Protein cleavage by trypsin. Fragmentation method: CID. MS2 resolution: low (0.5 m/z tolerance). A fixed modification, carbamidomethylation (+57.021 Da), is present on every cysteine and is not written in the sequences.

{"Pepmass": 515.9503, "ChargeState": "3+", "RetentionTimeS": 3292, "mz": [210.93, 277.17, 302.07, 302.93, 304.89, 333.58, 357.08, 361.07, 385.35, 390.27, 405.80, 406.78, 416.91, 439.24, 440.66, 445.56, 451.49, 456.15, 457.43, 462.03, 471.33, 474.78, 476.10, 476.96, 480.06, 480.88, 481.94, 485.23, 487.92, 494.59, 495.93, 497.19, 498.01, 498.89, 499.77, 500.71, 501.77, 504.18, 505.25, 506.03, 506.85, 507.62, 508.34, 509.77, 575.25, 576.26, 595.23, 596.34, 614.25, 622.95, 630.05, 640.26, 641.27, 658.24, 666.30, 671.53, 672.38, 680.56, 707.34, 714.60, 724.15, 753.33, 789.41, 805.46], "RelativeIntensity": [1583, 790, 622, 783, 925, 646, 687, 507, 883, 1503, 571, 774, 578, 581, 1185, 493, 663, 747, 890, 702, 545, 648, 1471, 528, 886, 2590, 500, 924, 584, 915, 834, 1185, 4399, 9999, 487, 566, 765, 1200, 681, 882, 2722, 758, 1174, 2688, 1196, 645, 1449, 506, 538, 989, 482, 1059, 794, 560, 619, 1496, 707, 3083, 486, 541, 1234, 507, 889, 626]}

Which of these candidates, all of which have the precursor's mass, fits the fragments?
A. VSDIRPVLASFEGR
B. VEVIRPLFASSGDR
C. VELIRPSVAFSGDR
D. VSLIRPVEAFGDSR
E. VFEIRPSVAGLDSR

Result: A, VSDIRPVLASFEGR. Matched fragment ions of the b and y series: 14 for A, 2 for B, 1 for C, 5 for D and 3 for E.

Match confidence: 99%
Identified fragments:
mz,ion
680.56,y12^2
390.27,y7^2
671.53,y12-18^2
595.23,y5
724.15,y13^2
440.66,b8^2
508.34,y4
622.95,y11^2
302.07,b3
666.30,y6
361.07,y3
596.34,y5 13C